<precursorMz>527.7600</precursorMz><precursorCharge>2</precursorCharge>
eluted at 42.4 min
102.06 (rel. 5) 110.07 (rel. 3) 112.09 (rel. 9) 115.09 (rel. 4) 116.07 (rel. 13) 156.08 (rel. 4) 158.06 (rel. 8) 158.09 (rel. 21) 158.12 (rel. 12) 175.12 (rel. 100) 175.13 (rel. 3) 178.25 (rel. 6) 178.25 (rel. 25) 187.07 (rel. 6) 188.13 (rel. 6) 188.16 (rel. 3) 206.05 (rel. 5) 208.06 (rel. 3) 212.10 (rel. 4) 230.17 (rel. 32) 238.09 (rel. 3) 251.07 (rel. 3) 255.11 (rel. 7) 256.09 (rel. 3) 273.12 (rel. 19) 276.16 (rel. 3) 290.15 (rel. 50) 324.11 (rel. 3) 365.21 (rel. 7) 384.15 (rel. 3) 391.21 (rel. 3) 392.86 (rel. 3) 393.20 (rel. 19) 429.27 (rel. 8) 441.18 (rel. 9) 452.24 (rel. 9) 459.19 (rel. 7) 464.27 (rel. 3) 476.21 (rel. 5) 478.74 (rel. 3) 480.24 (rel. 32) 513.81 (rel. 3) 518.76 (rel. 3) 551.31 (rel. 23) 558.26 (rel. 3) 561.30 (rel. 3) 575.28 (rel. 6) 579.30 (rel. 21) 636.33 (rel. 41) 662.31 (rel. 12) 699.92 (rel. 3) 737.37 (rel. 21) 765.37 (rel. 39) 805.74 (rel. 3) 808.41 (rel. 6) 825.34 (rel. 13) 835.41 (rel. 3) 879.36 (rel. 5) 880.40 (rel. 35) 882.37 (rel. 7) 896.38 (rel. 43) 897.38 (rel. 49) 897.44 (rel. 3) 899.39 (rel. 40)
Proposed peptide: (tmt)-M(diox)SVGEDR (confidence 90%)
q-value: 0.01 | Taxon: Desulfitobacterium hafniense | Observed mass: 1053.505 Da | Stretches of unproven order: none
Peak assignments:
| m/z | ion |
|---|---|
| 175.12 | y1 +R |
| 290.15 | y2 +D |
| 476.21 | y4 +GE |
| 575.28 | y5 +V |
| 662.31 | y6 +S |
| 393.20 | b1 +(tmt)-M(diox) |
| 480.24 | b2 +S |
| 579.30 | b3 +V |
| 636.33 | b4 +G |
| 765.37 | b5 +E |
| 880.40 | b6 +D |
| 158.09 | y1-NH3 |
| 273.12 | y2-NH3 |
| 459.19 | y4-NH3 |
| 558.26 | y5-NH3 |
| 561.30 | b3-H2O |
| 365.21 | a1 |
| 452.24 | a2 |
| 551.31 | a3 |
| 737.37 | a5 |
| 518.76 | prec-H2O++ |
| 187.07 | int(GE) |
| 102.06 | imm E |
| 112.09 | imm R-NH3 |
| 230.17 | whole tag |

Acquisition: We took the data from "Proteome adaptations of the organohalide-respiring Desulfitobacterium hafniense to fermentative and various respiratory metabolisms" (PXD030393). The sample is from Desulfitobacterium hafniense DCB-2. Sample conditions: strain: DCB-2; material: cells; extract: OFF-Gel peptide fraction; fraction: 02. Digested with trypsin. The mass spectrometer used was Orbitrap Fusion Lumos, with HCD as the fragmentation method.